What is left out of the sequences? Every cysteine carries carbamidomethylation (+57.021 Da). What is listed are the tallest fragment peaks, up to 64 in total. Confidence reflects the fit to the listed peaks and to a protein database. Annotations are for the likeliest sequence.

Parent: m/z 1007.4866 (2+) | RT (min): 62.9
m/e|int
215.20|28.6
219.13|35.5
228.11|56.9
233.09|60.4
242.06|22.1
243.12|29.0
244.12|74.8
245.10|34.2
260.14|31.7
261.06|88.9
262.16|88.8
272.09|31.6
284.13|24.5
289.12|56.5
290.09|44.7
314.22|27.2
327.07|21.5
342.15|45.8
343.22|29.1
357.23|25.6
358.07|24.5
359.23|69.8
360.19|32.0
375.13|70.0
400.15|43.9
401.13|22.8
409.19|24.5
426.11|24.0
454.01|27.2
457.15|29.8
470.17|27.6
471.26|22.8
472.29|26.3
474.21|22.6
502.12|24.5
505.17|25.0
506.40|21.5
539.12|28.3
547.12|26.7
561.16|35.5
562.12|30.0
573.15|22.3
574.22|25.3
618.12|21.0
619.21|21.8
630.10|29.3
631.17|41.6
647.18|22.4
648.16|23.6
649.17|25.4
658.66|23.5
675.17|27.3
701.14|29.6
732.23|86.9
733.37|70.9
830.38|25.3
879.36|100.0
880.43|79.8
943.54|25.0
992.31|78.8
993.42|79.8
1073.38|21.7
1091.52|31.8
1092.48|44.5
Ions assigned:
- y(3) +LDK, 375.13
- y(4) +W, 561.16
- y(5) +N, 675.17
- y(6) +G, 732.23
- y(7) +F, 879.36
- y(8) +I, 992.31
- y(9) +V, 1091.52
- b(2) +EM, 261.06
- b(5) +VQC, 648.16
- y(3)-H2O, 357.23
- b(2)-H2O, 243.12
- b(3)-H2O, 342.15
- b(4)-H2O, 470.17
- b(5)-H2O, 630.10
- b(5)-NH3, 631.17
- a(2), 233.09
Best candidate: EMVQCQFVIFGNWLDK
Posterior probability: 99%
Modified residues: only the fixed ones | Calculated monoisotopic mass: 2012.9488 Da | Backbone bonds with an ion: 9 of 15 | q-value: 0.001 | Protein match: Rap phosphatase (rapP, R9RWQ9) | Organism: Bacillus subtilis | Observed mass: 2012.959 Da | Order not shown by the fragments: E1-M2, V3-C5, Q6-F7, L14-K16

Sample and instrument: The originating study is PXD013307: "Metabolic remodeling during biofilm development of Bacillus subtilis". Taxonomy: Bacillus subtilis subsp. subtilis NCIB 3610 = ATCC 6051 = DSM 10. Sample details: strain: NCIB 3610; material: pellicle biofilm cells; time: 28 h. Proteins were digested with trypsin. The data were collected using HCD fragmentation. Fragment masses are of low resolution, good to about 0.5 m/z.